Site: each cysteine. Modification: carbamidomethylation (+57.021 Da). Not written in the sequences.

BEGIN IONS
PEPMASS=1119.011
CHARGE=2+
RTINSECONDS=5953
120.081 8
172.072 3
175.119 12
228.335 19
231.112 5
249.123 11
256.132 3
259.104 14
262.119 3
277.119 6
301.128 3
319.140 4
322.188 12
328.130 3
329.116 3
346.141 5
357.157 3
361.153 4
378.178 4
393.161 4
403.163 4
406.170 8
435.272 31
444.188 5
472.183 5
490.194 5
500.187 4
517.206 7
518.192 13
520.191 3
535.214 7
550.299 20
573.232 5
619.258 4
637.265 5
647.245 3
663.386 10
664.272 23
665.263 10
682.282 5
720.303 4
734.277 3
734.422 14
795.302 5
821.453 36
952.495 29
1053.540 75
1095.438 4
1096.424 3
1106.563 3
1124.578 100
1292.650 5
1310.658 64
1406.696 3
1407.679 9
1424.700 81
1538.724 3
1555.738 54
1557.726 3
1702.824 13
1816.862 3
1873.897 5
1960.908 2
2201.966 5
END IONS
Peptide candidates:
  EFSGNFMNWATMSAIDIFR, probability 99%
Share of listed intensity explained: 87% | Backbone bonds with an ion: 16 of 18 | Observed mass: 2236.007 Da | Order not shown by the fragments: E1-F2, S3-G4
Assigned peaks: 120.081 -> F immonium; 172.072 -> GN internal; 175.119 -> y1; 249.123 -> a2; 259.104 -> SGN internal; 262.119 -> NF internal; 277.119 -> b2; 301.128 -> NW internal; 319.140 -> GNF internal; 322.188 -> y2; 346.141 -> b3-18; 393.161 -> NFM internal; 403.163 -> b4-18; 406.170 -> FSGN internal; 435.272 -> y3; 517.206 -> b5-18; 518.192 -> b5-17; 535.214 -> b5; 550.299 -> y4; 663.386 -> y5; 664.272 -> b6-18; 665.263 -> b6-17; 682.282 -> b6; 734.422 -> y6; 821.453 -> y7; 952.495 -> y8; 1053.540 -> y9; 1095.438 -> b9-18; 1096.424 -> b9-17; 1106.563 -> y10-18; 1124.578 -> y10; 1292.650 -> y11-18; 1310.658 -> y11; 1406.696 -> y12-18; 1407.679 -> y12-17; 1424.700 -> y12; 1538.724 -> y13-17; 1555.738 -> y13; 1702.824 -> y14; 1816.862 -> y15; 1960.908 -> y17

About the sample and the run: The sample was sourced from Kingella kingae PYKK081. Sample conditions: strain: KK03; genotype: wild type; material: purified type IV pili; medium: chocolate agar. The peptides result from digestion with trypsin. The data come from Orbitrap Exploris 480.